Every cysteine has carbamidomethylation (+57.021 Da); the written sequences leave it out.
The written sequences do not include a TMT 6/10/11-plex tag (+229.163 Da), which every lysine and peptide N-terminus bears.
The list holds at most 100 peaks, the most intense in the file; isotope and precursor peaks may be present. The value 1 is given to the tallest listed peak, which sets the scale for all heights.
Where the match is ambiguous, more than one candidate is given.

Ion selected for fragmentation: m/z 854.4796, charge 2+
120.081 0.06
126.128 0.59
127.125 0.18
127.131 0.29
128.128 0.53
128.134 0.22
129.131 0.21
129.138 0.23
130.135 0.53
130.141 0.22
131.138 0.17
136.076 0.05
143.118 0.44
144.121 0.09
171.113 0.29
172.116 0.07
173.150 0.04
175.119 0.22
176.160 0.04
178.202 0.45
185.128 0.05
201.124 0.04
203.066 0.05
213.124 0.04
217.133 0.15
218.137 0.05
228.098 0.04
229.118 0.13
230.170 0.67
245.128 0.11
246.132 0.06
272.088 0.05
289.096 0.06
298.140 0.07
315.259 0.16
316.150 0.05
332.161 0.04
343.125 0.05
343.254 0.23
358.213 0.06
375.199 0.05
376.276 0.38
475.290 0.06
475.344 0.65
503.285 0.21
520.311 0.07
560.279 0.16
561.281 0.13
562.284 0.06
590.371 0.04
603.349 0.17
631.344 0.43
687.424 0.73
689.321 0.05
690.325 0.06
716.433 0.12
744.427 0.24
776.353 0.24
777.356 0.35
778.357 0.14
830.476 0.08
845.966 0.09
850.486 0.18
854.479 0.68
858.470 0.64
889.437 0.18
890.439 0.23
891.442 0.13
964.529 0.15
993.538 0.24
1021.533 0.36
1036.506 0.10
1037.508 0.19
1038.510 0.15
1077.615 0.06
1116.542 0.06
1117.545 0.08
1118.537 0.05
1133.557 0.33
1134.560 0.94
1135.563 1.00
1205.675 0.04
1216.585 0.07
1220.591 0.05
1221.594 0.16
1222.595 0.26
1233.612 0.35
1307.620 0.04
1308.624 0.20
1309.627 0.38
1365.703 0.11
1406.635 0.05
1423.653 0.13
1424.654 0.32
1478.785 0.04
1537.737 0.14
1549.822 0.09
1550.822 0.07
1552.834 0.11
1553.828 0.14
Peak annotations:
mz,ion
376.28,y1 +K
475.34,y2 +V
590.37,y3 +D
687.42,y4 +P
850.49,y5 +Y
964.53,y6 +N
1077.62,y7 +L
1205.68,y8 +Q
1365.70,y9 +C
343.25,b1 +L
503.29,b2 +C
631.34,b3 +Q
744.43,b4 +L
858.47,b5 +N
1021.53,b6 +Y
1233.61,b8 +PD
1216.59,b8-NH3
315.26,a1
475.29,a2
716.43,a4
830.48,a5
993.54,a6
845.97,parent-NH3++
854.48,parent++
136.08,imm(Y)
230.17,intact tag
126.13,reporter ion
127.13,reporter ion
127.13,reporter ion
128.13,reporter ion
128.13,reporter ion
129.13,reporter ion
129.14,reporter ion
130.14,reporter ion
130.14,reporter ion
131.14,reporter ion
Peptide candidates:
1) LCQLNYPDVK | secure, 99%
Mods: only the fixed ones | Elemental formula: C71[13C]8H128N16[15N]2O21S | Precursor error: +0.9 ppm | Share of listed intensity explained: 51% | Cleavages seen: 9 of 9 | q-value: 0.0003 | Protein: NAD-capped RNA hydrolase NUDT12 (Nudt12, Q9DCN1) | Protein's organism: Mus musculus | Neutral mass: 1706.945 Da | Order taken from the database: none

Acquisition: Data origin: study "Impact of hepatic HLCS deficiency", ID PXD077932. Species sampled: Mus musculus. The sample: run type: fraction series; material: liver; genotype: Hlcs floxed; time: 24 h fasted; tmt mix: eGFP-injected control and iCre-injected Hlcs liver knockout; fraction: 9. enzyme=trypsin. The mass spectrometer used was Orbitrap Fusion Lumos, with HCD as the fragmentation method.